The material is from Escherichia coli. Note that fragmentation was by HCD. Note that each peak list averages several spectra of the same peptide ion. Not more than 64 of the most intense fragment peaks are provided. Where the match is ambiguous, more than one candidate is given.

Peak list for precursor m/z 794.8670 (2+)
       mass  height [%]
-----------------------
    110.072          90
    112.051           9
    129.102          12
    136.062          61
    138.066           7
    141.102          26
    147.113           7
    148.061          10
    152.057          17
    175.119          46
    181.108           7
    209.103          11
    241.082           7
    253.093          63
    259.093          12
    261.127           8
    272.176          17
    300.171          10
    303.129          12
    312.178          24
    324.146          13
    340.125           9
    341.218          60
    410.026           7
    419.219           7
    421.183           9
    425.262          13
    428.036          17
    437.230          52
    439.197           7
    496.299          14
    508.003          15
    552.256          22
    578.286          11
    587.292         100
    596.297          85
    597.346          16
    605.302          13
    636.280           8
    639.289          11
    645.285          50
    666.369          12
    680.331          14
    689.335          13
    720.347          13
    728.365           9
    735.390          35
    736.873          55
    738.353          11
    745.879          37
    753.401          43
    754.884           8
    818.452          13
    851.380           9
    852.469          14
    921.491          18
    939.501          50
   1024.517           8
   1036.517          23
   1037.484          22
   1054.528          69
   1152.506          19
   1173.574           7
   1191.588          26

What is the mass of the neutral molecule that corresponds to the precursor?
(m/z − 1.00728) × 2 = 1587.719 Da.

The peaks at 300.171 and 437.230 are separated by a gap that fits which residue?
The spacing comes out at 137.059. That corresponds to histidine (H), residue mass 137.059.

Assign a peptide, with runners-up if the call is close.
LWHDSVSS[Phospho]TALHR
Confidence: 85%
Alternative assignments: LWHDSVS[Phospho]STALHR [10%]

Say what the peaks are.
110.072 imm H; 175.119 y(1); 253.093 int HD; 272.176 a(2); 300.171 b(2); 312.178 y(2); 324.146 int WH; 340.125 int HDS; 419.219 b(3)-H2O; 425.262 y(3); 437.230 b(3); 439.197 int HDSV; 496.299 y(4); 552.256 b(4); 596.297 y(11)-H3PO4^2; 597.346 y(5); 636.280 y(11)-H2O^2; 639.289 b(5); 645.285 y(11)^2; 666.369 y(6)-H3PO4; 689.335 y(12)-H3PO4^2; 720.347 b(6)-H2O; 738.353 b(6); 745.879 precursor-H3PO4^2; 753.401 y(7)-H3PO4; 851.380 y(7); 852.469 y(8)-H3PO4; 939.501 y(9)-H3PO4; 1037.484 y(9); 1054.528 y(10)-H3PO4; 1152.506 y(10); 1191.588 y(11)-H3PO4

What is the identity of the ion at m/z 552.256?
The peak at m/z 552.256 is the ion b(4), which here means the first 4 residues (LWHD), charge 1+.